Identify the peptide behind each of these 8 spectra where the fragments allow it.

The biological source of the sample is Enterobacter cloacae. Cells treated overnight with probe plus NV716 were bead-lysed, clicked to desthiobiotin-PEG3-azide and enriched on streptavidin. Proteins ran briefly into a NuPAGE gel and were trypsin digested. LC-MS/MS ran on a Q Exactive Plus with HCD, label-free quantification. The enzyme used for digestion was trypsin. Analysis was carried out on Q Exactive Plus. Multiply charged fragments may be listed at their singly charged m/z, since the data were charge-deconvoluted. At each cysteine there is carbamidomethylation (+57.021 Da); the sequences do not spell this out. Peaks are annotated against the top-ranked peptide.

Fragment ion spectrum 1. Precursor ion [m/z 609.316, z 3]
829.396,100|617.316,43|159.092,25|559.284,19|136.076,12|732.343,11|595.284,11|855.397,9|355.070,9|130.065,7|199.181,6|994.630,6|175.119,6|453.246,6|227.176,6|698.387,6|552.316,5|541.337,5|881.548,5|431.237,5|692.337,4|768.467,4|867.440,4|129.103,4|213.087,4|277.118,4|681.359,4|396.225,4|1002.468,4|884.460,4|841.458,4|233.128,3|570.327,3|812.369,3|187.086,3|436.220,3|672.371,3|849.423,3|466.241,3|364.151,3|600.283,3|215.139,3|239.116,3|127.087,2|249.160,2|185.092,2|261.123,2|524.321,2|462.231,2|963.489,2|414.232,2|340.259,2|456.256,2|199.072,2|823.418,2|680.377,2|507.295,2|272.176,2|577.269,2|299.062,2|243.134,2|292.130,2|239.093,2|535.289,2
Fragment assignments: 175.119 y1 +R, 431.237 y4 +GQA, 617.316 y5 +W, 732.343 y6 +D, 829.396 y7 +P, 243.134 b2 +EI, 414.232 b3 +K(+43.01), 570.327 b5 +GV, 698.387 b6 +Q, 884.460 b7 +W, 812.369 y7-NH3, 396.225 b3-H2O, 453.246 b4-H2O, 552.316 b5-H2O, 680.377 b6-H2O, 681.359 b6-NH3, 867.440 b7-NH3, 215.139 a2, 185.092 internal-PD-CO, 213.087 internal-PD, 456.256 internal-K(+43.01)GVQ, 159.092 W immonium
Top candidate: EIK(+43.01)GVQWIPDWGQAR
Probability correct: 0.70
Next best: (+43.01)-EIKGVQWIPDWGQAR [0.20]
Localization is not certain.
Protein's organism: Enterobacter cloacae

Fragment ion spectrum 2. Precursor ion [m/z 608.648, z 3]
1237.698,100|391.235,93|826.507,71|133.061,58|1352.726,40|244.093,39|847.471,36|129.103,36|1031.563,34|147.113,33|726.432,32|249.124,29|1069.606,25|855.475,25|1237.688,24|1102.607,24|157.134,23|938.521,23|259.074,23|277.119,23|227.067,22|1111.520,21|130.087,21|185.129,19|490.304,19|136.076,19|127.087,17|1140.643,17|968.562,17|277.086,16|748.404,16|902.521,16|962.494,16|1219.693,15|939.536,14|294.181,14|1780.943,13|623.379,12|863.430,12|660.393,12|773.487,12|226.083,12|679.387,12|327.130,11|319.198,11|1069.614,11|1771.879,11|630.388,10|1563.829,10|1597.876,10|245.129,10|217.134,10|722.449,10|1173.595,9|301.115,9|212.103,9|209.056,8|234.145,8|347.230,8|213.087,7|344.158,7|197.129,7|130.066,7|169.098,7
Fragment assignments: 1069.606 b10, 1140.643 b11 +A, 277.119 y2-NH3
Top candidate: KIDAALAEKEAELM(+15.99)QF picked at isotope +1
Probability correct: 0.60
Next best: NDAM(+15.99)RNLIYRVDLSK [0.05]
More than one peptide fits the precursor and some of the fragments.

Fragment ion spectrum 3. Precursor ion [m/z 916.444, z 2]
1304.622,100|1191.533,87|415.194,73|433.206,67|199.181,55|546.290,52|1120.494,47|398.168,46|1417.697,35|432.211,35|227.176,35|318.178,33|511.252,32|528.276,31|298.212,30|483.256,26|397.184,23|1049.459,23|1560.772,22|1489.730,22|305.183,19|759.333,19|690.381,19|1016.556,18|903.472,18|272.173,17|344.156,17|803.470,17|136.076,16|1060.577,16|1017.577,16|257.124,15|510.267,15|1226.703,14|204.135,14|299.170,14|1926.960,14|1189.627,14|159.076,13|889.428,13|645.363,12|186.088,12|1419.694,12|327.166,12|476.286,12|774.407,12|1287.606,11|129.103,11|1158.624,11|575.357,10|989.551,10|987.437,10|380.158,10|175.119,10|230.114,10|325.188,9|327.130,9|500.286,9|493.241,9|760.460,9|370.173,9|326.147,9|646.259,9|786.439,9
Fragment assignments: 204.135 y2 +GK, 318.178 y3 +N, 433.206 y4 +N(+0.98), 546.290 y5 +L, 645.363 y6 +V, 774.407 y7 +E, 889.428 y8 +D, 1049.459 y9 +C, 1120.494 y10 +A, 1191.533 y11 +A, 1304.622 y12 +I, 1417.697 y13 +I, 159.076 b2 +SA, 230.114 b3 +A, 344.156 b4 +N, 415.194 b5 +A, 528.276 b6 +I, 129.103 y1-H2O, 1287.606 y12-NH3, 326.147 b4-H2O, 327.130 b4-NH3, 397.184 b5-H2O, 398.168 b5-NH3, 510.267 b6-H2O, 511.252 b6-NH3, 500.286 a6, 186.088 internal-AN, 199.181 internal-II-CO, 227.176 internal-II, 257.124 internal-AAN, 298.212 internal-AII, 299.170 internal-NAI
Top candidate: SAANAIIAACDEVLN(+0.98)NGK
Probability correct: 0.75
Next best: SAANAIIAACDEVLNN(+0.98)GK [0.20]
Localization is not certain.

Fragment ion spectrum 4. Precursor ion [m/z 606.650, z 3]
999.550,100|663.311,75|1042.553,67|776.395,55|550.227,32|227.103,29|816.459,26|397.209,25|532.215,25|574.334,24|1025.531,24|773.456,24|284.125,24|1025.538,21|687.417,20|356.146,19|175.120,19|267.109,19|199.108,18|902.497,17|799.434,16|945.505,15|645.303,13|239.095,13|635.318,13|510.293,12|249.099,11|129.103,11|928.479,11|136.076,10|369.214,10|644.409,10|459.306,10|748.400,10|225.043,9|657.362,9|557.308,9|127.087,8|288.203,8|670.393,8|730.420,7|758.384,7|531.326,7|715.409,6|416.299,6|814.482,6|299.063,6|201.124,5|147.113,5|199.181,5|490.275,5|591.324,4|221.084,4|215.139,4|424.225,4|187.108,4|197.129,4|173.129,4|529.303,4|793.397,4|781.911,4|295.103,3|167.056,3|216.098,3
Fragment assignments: 175.120 y1 +R, 288.203 y2 +L, 459.306 y3 +K(+43.01), 574.334 y4 +D, 687.417 y5 +L, 816.459 y6 +E, 945.505 y7 +E, 1042.553 y8 +P, 267.109 b2 +EH, 550.227 b5 +PAD, 663.311 b6 +I, 776.395 b7 +L, 557.308 y4-NH3, 670.393 y5-NH3, 799.434 y6-NH3, 928.479 y7-NH3, 1025.531 y8-NH3, 249.099 b2-H2O, 532.215 b5-H2O, 645.303 b6-H2O, 758.384 b7-H2O, 635.318 a6, 748.400 a7, 199.108 internal-PE-CO, 227.103 internal-PE, 284.125 internal-PAD, 356.146 internal-PEE, 397.209 internal-PADI, 510.293 internal-PADIL
Top candidate: EHPADILPEELDK(+43.01)LR
Probability correct: 0.90
Next best: -
Monoisotopic mass: 1816.9319 Da | Intensity explained: 65%

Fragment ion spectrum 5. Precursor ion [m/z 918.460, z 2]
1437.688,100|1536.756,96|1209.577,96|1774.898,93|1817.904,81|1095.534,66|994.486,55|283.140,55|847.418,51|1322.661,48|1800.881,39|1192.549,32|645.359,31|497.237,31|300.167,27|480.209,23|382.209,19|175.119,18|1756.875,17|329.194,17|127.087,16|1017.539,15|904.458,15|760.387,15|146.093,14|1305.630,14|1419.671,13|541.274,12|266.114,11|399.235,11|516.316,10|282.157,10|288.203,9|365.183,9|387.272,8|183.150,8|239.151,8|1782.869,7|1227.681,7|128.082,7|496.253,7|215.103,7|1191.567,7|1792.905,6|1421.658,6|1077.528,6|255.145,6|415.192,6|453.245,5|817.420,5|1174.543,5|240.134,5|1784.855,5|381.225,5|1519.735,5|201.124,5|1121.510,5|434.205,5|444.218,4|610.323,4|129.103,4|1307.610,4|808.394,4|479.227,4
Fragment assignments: 175.119 y1 +R, 288.203 y2 +L, 387.272 y3 +V, 516.316 y4 +E, 645.359 y5 +E, 760.387 y6 +D, 847.418 y7 +S, 994.486 y8 +F, 1095.534 y9 +T, 1209.577 y10 +N, 1322.661 y11 +L, 1437.688 y12 +D, 1536.756 y13 +V, 300.167 b2 +QK(+43.01), 399.235 b3 +V, 1191.567 b10, 1077.528 y9-H2O, 1192.549 y10-NH3, 1305.630 y11-NH3, 1419.671 y12-H2O, 1519.735 y13-NH3, 282.157 b2-H2O, 283.140 b2-NH3, 381.225 b3-H2O, 382.209 b3-NH3, 496.253 b4-H2O, 497.237 b4-NH3, 610.323 b5-NH3, 1174.543 b10-NH3, 215.103 internal-VD
Top candidate: QK(+43.01)VDLNTFSDEEVLR
Probability correct: 0.90
Next best: -
Monoisotopic mass: 1834.9061 Da | Intensity explained: 64%

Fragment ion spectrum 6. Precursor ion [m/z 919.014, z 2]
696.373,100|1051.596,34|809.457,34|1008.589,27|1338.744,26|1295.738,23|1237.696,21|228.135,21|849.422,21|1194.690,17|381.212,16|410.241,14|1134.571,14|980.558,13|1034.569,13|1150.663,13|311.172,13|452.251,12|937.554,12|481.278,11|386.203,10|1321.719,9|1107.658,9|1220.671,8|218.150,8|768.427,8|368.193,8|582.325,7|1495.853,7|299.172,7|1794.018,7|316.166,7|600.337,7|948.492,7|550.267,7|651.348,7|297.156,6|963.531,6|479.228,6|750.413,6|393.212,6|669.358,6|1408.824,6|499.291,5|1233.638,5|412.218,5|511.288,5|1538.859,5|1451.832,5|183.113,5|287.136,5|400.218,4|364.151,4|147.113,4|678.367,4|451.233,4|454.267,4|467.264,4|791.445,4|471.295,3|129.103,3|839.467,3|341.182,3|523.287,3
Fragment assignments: 147.113 y1 +K, 218.150 y2 +A, 381.212 y3 +Y, 452.251 y4 +A, 696.373 y6 +PF, 809.457 y7 +L, 980.558 y8 +K(+43.01), 1051.596 y9 +A, 1150.663 y10 +V, 1237.696 y11 +S, 1338.744 y12 +T, 1451.832 y13 +L, 1538.859 y14 +S, 228.135 b3 +GAV, 299.172 b4 +A, 386.203 b5 +S, 499.291 b6 +L, 600.337 b7 +T, 129.103 y1-H2O, 963.531 y8-NH3, 1034.569 y9-NH3, 1321.719 y12-NH3, 368.193 b5-H2O, 481.278 b6-H2O, 582.325 b7-H2O, 669.358 b8-H2O, 768.427 b9-H2O, 839.467 b10-H2O, 471.295 a6, 316.166 internal-PFA, 479.228 internal-PFAY, 550.267 internal-PFAYA
Top candidate: GAVASLTSVAK(+43.01)LPFAYAK
Probability correct: 0.90
Next best: -
Monoisotopic mass: 1836.0145 Da | Intensity explained: 62%

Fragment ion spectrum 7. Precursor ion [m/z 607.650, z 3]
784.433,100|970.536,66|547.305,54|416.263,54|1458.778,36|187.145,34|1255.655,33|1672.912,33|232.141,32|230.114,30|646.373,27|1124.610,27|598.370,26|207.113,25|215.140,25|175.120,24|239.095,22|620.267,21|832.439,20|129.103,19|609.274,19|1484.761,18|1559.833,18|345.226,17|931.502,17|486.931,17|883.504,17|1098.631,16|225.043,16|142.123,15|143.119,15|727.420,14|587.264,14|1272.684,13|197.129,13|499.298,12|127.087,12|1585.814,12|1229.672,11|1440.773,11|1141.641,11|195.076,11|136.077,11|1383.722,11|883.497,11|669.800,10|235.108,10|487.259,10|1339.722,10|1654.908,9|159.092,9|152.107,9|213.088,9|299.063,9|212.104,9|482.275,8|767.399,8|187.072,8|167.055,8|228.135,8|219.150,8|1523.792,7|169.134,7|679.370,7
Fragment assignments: 175.120 y1 +R, 547.305 y9^2, 187.072 b2 +Q(+0.98)G, 587.264 b10^2, 159.092 W immonium
Top candidate: Q(+0.98)GVKWQDSKDFKPTR
Probability correct: 0.55
Next best: FWLKVQNGWSWRGR picked at isotope +1 [0.10]

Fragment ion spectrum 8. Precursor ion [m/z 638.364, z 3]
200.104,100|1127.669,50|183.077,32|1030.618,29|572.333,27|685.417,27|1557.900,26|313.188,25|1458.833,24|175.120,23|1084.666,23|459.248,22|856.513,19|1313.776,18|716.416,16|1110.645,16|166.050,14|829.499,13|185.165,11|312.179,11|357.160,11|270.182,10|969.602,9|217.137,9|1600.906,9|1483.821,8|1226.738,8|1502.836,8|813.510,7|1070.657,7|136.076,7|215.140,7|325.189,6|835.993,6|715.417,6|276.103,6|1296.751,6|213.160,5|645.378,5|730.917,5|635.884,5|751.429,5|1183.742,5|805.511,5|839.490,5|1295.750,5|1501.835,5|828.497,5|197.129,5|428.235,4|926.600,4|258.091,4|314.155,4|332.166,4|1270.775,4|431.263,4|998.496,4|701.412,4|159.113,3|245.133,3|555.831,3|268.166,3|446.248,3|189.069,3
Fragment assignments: 175.120 y1 +R, 312.179 y2 +H, 459.248 y3 +F, 572.333 y4 +L, 685.417 y5 +I, 856.513 y6 +K(+43.01), 969.602 y7 +L, 1070.657 y8 +T, 1127.669 y9 +G, 1226.738 y10 +V, 1313.776 y11 +S, 1501.835 y13 +GM, 751.429 y13^2, 1600.906 y14 +V, 200.104 b2 +AQ, 313.188 b3 +I, 839.490 y6-NH3, 1110.645 y9-NH3, 555.831 y9-NH3^2, 1295.750 y11-H2O, 1296.751 y11-NH3, 1483.821 y13-H2O, 183.077 b2-NH3, 185.165 internal-IV-CO, 189.069 internal-GM, 197.129 internal-TL-H2O, 213.160 internal-IV, 215.140 internal-TL, 258.091 internal-GMS-H2O, 270.182 internal-IVG, 276.103 internal-GMS, 1502.836 y13 iso1
Top candidate: AQIVGMSVGTLK(+43.01)ILFHR
Probability correct: 0.90
Next best: -
Monoisotopic mass: 1912.0717 Da | Intensity explained: 65%